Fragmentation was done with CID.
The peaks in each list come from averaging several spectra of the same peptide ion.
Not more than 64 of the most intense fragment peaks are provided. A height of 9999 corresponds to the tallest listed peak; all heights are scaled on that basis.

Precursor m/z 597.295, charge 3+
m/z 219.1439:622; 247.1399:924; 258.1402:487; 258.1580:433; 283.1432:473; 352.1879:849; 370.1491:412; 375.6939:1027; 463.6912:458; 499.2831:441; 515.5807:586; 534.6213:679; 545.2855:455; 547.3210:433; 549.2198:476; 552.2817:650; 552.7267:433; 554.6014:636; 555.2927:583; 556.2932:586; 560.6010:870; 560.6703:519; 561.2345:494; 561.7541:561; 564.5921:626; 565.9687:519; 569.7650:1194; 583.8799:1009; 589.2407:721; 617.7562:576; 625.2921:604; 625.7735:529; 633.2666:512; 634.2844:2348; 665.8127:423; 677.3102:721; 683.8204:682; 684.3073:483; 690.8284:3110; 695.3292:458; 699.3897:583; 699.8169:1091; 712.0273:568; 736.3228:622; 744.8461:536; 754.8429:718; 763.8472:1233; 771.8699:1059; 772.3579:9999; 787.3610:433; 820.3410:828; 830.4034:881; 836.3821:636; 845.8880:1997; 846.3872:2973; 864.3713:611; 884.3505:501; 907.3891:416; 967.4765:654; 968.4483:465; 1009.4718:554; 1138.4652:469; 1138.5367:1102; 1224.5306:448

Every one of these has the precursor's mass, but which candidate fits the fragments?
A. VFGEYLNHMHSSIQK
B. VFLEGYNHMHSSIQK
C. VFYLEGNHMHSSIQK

Option C, VFYLEGNHMHSSIQK. Series b and y, matched ions: 6 for A, 6 for B and 9 for C.

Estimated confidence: 0.99
Labelled peaks:
m/z 830.4034: y7
m/z 967.4765: y8
m/z 1138.5367: y10
m/z 569.7650: y10²⁺
m/z 634.2844: y11²⁺
m/z 690.8284: y12²⁺
m/z 772.3579: y13²⁺
m/z 845.8880: y14²⁺
m/z 247.1399: b2
m/z 258.1402: y2-NH3
m/z 545.2855: y5-NH3
m/z 625.7735: y11-NH3²⁺
m/z 763.8472: y13-NH3²⁺
m/z 219.1439: a2
m/z 846.3872: y14²⁺ 13C